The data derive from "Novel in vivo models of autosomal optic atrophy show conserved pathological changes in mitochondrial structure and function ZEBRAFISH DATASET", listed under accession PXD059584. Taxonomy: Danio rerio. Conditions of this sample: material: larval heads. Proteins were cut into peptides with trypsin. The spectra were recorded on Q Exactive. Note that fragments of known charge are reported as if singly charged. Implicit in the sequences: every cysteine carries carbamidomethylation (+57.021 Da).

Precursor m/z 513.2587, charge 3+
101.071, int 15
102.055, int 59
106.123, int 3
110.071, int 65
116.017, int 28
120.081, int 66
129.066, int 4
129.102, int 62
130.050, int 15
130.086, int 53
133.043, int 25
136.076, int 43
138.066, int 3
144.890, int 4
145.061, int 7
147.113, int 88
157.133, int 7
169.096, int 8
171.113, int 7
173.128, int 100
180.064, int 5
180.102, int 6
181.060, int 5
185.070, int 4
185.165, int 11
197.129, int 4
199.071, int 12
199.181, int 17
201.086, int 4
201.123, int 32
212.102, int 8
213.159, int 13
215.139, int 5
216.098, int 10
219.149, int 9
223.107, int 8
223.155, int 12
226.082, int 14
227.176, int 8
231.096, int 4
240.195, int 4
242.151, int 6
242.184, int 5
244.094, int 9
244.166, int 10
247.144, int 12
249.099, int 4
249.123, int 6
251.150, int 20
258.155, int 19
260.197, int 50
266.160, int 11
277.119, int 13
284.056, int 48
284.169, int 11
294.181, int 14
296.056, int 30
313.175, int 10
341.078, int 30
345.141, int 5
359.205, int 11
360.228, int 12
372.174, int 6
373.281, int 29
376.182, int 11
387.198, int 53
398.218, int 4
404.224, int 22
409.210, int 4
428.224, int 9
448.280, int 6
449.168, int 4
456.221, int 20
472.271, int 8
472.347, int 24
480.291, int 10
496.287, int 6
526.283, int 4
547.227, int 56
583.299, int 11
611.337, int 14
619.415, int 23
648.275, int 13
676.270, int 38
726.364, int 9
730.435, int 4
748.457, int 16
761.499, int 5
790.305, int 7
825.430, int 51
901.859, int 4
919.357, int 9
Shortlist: {"RTECENEFVLIK": "99%"}
Mods: only the fixed ones | Molecular formula: C66H108N18O22S | Theoretical neutral mass: 1536.7606 Da | Share of listed intensity explained: 44% | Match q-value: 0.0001 | Measured neutral mass: 1536.754 Da | Order taken from the database: R1-T2
Assigned peaks:
102.055: Imm-E
120.081: Imm-F
129.102: y(1)-H2O
130.086: y(1)-NH3
133.043: Imm-C(cam)
147.113: y(1)
242.184: y(2)-H2O
258.155: b(2)
260.197: y(2)
359.205: a(3)
360.228: internal FVL
373.281: y(3)
376.182: internal EFV
387.198: b(3)
472.347: y(4)
547.227: b(4)
619.415: y(5)
648.275: a(5)
676.270: b(5)
748.457: y(6)
790.305: b(6)
919.357: b(7)